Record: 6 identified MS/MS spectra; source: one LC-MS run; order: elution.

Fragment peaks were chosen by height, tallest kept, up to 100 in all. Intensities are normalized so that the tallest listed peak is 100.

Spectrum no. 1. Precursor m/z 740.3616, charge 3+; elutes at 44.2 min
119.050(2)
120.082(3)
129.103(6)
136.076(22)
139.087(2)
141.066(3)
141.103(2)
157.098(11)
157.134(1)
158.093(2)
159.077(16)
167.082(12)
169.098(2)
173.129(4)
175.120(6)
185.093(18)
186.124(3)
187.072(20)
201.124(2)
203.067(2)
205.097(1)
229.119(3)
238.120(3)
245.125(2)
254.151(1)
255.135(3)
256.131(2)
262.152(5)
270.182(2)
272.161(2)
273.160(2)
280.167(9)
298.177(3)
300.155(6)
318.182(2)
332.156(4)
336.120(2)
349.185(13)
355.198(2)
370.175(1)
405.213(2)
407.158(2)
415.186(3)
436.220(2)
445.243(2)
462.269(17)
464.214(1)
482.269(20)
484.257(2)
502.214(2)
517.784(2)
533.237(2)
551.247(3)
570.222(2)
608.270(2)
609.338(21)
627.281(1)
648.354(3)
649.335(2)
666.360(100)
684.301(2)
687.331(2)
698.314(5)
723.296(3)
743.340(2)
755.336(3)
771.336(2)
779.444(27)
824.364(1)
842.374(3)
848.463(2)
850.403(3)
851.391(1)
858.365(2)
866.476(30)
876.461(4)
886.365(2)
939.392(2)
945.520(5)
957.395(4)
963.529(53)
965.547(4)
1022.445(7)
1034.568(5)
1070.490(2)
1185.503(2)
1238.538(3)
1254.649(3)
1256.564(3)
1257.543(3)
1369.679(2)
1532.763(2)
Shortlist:
* DALDSGKYN[Deamidated]GYAPSIGFLSSR [secure]
Molecular formula: C98H147N25O34
Bond coverage: 18 of 20
Organism: Homo sapiens
Precursor neutral mass: 2218.063 Da
Residues whose order the peaks leave open: D1-A2, G6-K7
Assignments:
y1 +R: 175.120
y2 +S: 262.152
y3 +S: 349.185
y4 +L: 462.269
y5 +F: 609.338
y6 +G: 666.360
y7 +I: 779.444
y8 +S: 866.476
y9 +P: 963.529
y9(2+): 482.269
y10 +A: 1034.568
y10(2+): 517.784
y12 +GY: 1254.649
y13 +N[Deamidated]: 1369.679
b2 +DA: 187.072
b3 +L: 300.155
b4 +D: 415.186
b5 +S: 502.214
b7 +GK: 687.331
b8 +Y: 850.403
b10 +N[Deamidated]G: 1022.445
b11 +Y: 1185.503
y1-NH3: 158.093
y2-NH3: 245.125
y3-NH3: 332.156
y4-NH3: 445.243
y6-H2O: 648.354
y6-NH3: 649.335
y8-H2O: 848.463
y9-H2O: 945.520
b12-H2O: 1238.538
a2: 159.077
a3: 272.161
internal-AP-CO: 141.103
internal-PS-CO: 157.098
internal-PS-H2O: 167.082
internal-AP: 169.098
internal-SI-CO: 173.129
internal-PS: 185.093
internal-GK: 186.124
internal-SI: 201.124
internal-DS: 203.067
internal-GF: 205.097
internal-LD: 229.119
internal-APS-H2O: 238.120
internal-APS: 256.131
internal-PSI-H2O: 280.167
internal-PSI: 298.177
internal-IGF: 318.182
internal-YN[Deamidated]G: 336.120
internal-PSIG: 355.198
internal-SIGF: 405.213
internal-N[Deamidated]GYA: 407.158
internal-SGKY: 436.220
internal-GKYN[Deamidated]: 464.214
immonium F: 120.082
immonium Y: 136.076

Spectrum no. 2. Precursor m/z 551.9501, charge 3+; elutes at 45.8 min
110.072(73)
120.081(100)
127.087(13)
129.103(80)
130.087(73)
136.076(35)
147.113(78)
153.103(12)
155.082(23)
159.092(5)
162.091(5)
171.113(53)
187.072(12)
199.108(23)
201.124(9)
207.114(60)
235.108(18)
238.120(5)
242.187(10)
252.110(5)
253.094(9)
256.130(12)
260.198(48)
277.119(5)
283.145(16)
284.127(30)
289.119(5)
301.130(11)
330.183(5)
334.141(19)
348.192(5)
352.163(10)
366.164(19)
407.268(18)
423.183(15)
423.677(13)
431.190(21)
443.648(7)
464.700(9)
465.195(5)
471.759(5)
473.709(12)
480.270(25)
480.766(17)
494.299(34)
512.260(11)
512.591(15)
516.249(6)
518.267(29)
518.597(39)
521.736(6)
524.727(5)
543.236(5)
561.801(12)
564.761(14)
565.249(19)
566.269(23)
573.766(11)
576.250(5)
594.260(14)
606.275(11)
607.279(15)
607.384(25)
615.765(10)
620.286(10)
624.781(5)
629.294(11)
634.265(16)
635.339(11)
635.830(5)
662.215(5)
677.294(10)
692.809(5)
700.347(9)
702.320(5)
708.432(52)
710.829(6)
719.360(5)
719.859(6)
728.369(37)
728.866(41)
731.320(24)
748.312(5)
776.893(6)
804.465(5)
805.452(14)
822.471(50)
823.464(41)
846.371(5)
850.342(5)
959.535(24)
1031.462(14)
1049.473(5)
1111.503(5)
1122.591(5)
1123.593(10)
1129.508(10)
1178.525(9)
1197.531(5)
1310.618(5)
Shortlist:
* TPGEFYHNTLSFLK [secure]
Molecular formula: C78H112N18O22
Bond coverage: 13 of 13
Organism: Homo sapiens
Precursor neutral mass: 1652.828 Da
Residues whose order the peaks leave open: none
Assignments:
y1 +K: 147.113
y2 +L: 260.198
y3 +F: 407.268
y4 +S: 494.299
y5 +L: 607.384
y6 +T: 708.432
y7 +N: 822.471
y8 +H: 959.535
y8(2+): 480.270
y9 +Y: 1122.591
y9(2+): 561.801
y10(2+) +F: 635.339
y12(2+) +GE: 728.369
y13(2+) +P: 776.893
y13(3+): 518.267
b2 +TP: 199.108
b3 +G: 256.130
b8(2+): 473.709
y1-H2O: 129.103
y1-NH3: 130.087
y2-H2O: 242.187
y7-H2O: 804.465
y7-NH3: 805.452
y8-NH3(2+): 471.759
y12-H2O(2+): 719.360
y12-NH3(2+): 719.859
b3-H2O: 238.120
b6-H2O: 677.294
b8-H2O(2+): 464.700
b8-NH3(2+): 465.195
a2: 171.113
internal-PG-CO: 127.087
internal-PG: 155.082
internal-GE: 187.072
internal-LS: 201.124
internal-SF-CO: 207.114
internal-SF: 235.108
internal-HN: 252.110
internal-EF: 277.119
internal-PGE: 284.127
internal-YH: 301.130
internal-LSF-H2O: 330.183
internal-GEF: 334.141
internal-LSF: 348.192
internal-PGEF: 431.190
internal-PGEFY: 594.260
internal-PGEFYH: 731.320
immonium H: 110.072
immonium F: 120.081
immonium Y: 136.076
y13(3+) 13C: 518.597
y12(2+) 13C: 728.866

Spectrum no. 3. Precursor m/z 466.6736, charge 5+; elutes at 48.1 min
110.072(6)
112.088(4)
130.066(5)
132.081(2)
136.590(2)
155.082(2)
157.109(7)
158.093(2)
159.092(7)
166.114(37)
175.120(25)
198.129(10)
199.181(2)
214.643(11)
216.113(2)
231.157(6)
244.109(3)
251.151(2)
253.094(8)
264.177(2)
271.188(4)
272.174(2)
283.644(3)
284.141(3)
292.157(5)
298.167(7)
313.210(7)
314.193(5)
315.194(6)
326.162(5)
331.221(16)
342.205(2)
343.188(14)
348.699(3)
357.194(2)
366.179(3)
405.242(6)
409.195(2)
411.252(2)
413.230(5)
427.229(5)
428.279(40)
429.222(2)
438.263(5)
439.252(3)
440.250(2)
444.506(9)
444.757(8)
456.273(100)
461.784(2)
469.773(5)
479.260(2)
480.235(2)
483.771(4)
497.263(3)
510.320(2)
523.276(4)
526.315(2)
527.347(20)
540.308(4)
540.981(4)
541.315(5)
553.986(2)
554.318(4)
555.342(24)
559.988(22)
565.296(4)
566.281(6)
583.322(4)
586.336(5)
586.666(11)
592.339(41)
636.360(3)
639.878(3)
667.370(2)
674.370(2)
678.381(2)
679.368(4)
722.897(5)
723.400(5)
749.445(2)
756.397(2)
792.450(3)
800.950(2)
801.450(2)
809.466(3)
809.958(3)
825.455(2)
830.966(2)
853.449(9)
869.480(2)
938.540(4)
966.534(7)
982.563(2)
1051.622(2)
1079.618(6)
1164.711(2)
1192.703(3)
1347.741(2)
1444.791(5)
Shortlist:
* RWLVPGWRLGWILIHDRR [secure]
Molecular formula: C111H169N35O21
Bond coverage: 12 of 17
Organism: Homo sapiens
Precursor neutral mass: 2328.332 Da
Residues whose order the peaks leave open: R1-W2, W7-R8, L9-W11, H15-D16
Assignments:
y1 +R: 175.120
y2 +R: 331.221
y2(2+): 166.114
y4(2+) +HD: 292.157
y5(2+) +I: 348.699
y6(2+) +L: 405.242
y7(2+) +I: 461.784
y10(2+) +LGW: 639.878
y12(3+) +WR: 540.981
y13(3+) +G: 559.988
y14(3+) +P: 592.339
b2 +RW: 343.188
b3 +L: 456.273
b4 +V: 555.342
y1-H2O: 157.109
y1-NH3: 158.093
y2-H2O: 313.210
y2-NH3: 314.193
y3-NH3: 429.222
y4-H2O: 565.296
y4-NH3: 566.281
y4-NH3(2+): 283.644
y5-H2O: 678.381
y5-NH3: 679.368
y6-NH3: 792.450
y13-NH3(2+): 830.966
b2-NH3: 326.162
b3-H2O: 438.263
a2: 315.194
a3: 428.279
a4: 527.347
internal-PG: 155.082
internal-GW-CO: 216.113
internal-GW: 244.109
internal-IH: 251.151
internal-HD: 253.094
internal-LGW: 357.194
internal-IHD: 366.179
internal-HDR: 409.195
internal-LIHD: 479.260
internal-PGWR: 497.263
internal-PGWRLG: 667.370
immonium H: 110.072
immonium R-NH3: 112.088
immonium W: 159.092
y12(3+) 13C: 541.315

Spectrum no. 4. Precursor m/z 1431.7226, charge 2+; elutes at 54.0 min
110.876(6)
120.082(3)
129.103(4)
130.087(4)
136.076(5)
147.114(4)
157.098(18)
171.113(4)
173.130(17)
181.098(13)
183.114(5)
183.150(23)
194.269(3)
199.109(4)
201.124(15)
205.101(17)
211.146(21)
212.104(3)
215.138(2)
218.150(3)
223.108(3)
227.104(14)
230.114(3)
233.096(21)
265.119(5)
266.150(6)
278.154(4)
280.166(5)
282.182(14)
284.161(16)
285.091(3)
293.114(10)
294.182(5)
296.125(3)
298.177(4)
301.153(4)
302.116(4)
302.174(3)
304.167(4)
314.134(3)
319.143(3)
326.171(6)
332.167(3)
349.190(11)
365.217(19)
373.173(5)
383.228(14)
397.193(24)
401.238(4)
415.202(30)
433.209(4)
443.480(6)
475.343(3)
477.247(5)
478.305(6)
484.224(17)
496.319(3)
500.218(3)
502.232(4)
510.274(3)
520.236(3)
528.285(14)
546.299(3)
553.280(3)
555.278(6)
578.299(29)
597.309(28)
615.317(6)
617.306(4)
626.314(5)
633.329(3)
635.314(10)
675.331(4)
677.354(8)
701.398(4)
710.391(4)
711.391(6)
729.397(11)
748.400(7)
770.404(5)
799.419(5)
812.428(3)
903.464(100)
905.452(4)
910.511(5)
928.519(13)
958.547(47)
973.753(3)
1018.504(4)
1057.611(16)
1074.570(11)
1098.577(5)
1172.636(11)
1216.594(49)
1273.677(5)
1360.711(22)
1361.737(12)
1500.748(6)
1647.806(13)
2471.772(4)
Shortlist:
* TMISLSIGDPTVFGNLPTDPEVTQAMK [secure]
Molecular formula: C125H204N30O42S2
Bond coverage: 15 of 26
Organism: Homo sapiens
Precursor neutral mass: 2861.431 Da
Residues whose order the peaks leave open: T1-M2, I3-S4, I7-V12, G14-L16, P17-T18, P20-E21
Assignments:
y1 +K: 147.114
y2 +M: 278.154
y3 +A: 349.190
y4 +Q: 477.247
y5 +T: 578.299
y6 +V: 677.354
y8 +PE: 903.464
y9 +D: 1018.504
y11 +PT: 1216.594
y14 +GNL: 1500.748
y15 +F: 1647.806
b2 +TM: 233.096
b4 +IS: 433.209
b5 +L: 546.299
b6 +S: 633.329
y1-H2O: 129.103
y1-NH3: 130.087
y3-NH3: 332.167
b4-H2O: 415.202
b5-H2O: 528.285
b6-H2O: 615.317
a2: 205.101
internal-PTV-H2O: 280.166
internal-DPT-H2O: 296.125
internal-PTV: 298.177
internal-TQA: 301.153
internal-VFG: 304.167
internal-DPT: 314.134
internal-FGN: 319.143
internal-PEV: 326.171
internal-SIGD: 373.173
internal-ISLS: 401.238
internal-PEVTQ: 555.278
internal-PEVTQA: 626.314
immonium F: 120.082

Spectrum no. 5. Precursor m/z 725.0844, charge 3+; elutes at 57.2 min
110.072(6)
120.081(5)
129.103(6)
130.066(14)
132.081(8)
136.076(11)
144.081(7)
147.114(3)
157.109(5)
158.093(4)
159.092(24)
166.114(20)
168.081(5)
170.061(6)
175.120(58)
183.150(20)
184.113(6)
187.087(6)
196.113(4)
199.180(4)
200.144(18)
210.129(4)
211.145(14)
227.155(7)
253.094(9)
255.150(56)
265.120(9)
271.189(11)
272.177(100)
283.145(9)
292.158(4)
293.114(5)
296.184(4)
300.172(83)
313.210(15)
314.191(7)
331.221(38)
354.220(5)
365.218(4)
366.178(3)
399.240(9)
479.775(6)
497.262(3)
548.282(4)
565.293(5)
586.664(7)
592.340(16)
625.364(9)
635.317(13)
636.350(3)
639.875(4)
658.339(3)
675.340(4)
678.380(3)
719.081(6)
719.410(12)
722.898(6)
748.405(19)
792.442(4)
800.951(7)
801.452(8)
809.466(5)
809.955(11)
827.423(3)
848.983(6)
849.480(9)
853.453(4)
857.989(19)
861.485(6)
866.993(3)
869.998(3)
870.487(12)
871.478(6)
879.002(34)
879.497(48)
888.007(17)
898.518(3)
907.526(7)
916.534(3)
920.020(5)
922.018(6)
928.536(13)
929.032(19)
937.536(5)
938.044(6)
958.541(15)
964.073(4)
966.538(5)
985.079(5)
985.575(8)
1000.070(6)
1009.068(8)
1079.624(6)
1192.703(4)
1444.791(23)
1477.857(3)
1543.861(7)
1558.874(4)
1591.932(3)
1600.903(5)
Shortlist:
* WLVPGWRLGWILIHDRR [secure]
Molecular formula: C105H157N31O20
Bond coverage: 7 of 16
Organism: Homo sapiens
Precursor neutral mass: 2172.231 Da
Residues whose order the peaks leave open: W1-L2, P4-R7, L8-L12, H14-D15
Assignments:
y1 +R: 175.120
y2 +R: 331.221
y2(2+): 166.114
y4(2+) +HD: 292.158
y10(2+): 639.875
y14(2+): 888.007
y14(3+): 592.340
y15(2+) +V: 937.536
y15(3+): 625.364
b2 +WL: 300.172
b3 +V: 399.240
b12: 1477.857
b15(2+) +IHD: 922.018
b16(2+) +R: 1000.070
y1-H2O: 157.109
y1-NH3: 158.093
y2-H2O: 313.210
y2-NH3: 314.191
y4-H2O: 565.293
y5-H2O: 678.380
y14-H2O(2+): 879.002
y14-NH3(2+): 879.497
y15-H2O(2+): 928.536
y15-NH3(2+): 929.032
y16-H2O(2+): 985.079
y16-NH3(2+): 985.575
a2: 272.177
p-H2O(3+): 719.081
p-NH3(3+): 719.410
internal-HD: 253.094
internal-IHD: 366.178
internal-PGWR: 497.262
immonium H: 110.072
immonium W: 159.092
y15(2+) 13C: 938.044

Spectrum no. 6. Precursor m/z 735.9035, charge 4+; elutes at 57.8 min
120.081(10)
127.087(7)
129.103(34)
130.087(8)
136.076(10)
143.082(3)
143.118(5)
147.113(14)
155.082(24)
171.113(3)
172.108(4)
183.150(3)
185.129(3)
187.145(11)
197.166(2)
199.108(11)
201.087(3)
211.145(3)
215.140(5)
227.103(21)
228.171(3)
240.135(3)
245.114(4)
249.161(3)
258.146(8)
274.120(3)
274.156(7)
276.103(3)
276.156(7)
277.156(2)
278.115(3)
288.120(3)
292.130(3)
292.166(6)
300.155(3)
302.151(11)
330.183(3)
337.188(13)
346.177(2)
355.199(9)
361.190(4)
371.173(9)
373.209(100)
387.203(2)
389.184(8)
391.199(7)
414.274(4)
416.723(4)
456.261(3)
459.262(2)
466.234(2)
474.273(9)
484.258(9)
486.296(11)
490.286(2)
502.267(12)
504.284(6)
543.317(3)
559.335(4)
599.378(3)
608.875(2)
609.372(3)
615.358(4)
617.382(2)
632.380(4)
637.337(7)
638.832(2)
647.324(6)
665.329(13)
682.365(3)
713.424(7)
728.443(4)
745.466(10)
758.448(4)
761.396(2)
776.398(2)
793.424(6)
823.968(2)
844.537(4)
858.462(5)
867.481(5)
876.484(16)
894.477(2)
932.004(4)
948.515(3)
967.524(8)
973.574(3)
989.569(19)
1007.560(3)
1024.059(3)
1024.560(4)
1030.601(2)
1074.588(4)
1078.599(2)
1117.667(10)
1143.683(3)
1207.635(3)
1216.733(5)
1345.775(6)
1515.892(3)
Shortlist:
* PGFSLYKTLAESMGIEVKLYNLLPEK [secure]
Molecular formula: C137H218N30O39S
Bond coverage: 24 of 25
Organism: Homo sapiens
Precursor neutral mass: 2939.585 Da
Residues whose order the peaks leave open: G14-I15
Assignments:
y1 +K: 147.113
y2 +E: 276.156
y3 +P: 373.209
y4 +L: 486.296
y5 +L: 599.378
y6 +N: 713.424
y7 +Y: 876.484
y8 +L: 989.569
y9 +K: 1117.667
y9(2+): 559.335
y10 +V: 1216.733
y10(2+): 608.875
y11 +E: 1345.775
y13 +GI: 1515.892
y13(2+): 758.448
y14(2+) +M: 823.968
y15(2+) +S: 867.481
y16(2+) +E: 932.004
y17(2+) +A: 967.524
y18(2+) +L: 1024.059
y19(2+) +T: 1074.588
y25(3+): 948.515
b2 +PG: 155.082
b3 +F: 302.151
b4 +S: 389.184
b5 +L: 502.267
b6 +Y: 665.329
b7 +K: 793.424
b8 +T: 894.477
b9 +L: 1007.560
b9(2+): 504.284
b10 +A: 1078.599
b11 +E: 1207.635
y1-H2O: 129.103
y1-NH3: 130.087
y2-H2O: 258.146
y3-H2O: 355.199
b4-H2O: 371.173
b5-H2O: 484.258
b6-H2O: 647.324
b7-NH3: 776.398
b12-H2O(2+): 638.832
a2: 127.087
a3: 274.156
a4: 361.190
a5: 474.273
a6: 637.337
internal-GI-CO: 143.118
internal-GI: 171.113
internal-LP-CO: 183.150
internal-LA: 185.129
internal-TL-CO: 187.145
internal-PE-CO: 199.108
internal-AE: 201.087
internal-LP: 211.145
internal-TL: 215.140
internal-PE: 227.103
internal-VK: 228.171
internal-LY-CO: 249.161
internal-GFS-H2O: 274.120
internal-SMG: 276.103
internal-LY: 277.156
internal-YN: 278.115
internal-AES: 288.120
internal-GFS: 292.130
internal-YK: 292.166
internal-GIE: 300.155
internal-LYN: 391.199
internal-KTLA: 414.274
immonium F: 120.081
immonium Y: 136.076
y10(2+) 13C: 609.372
y18(2+) 13C: 1024.560

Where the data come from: Organism: Homo sapiens. Proteolytic enzyme: trypsin. Precursor fragmentation: HCD.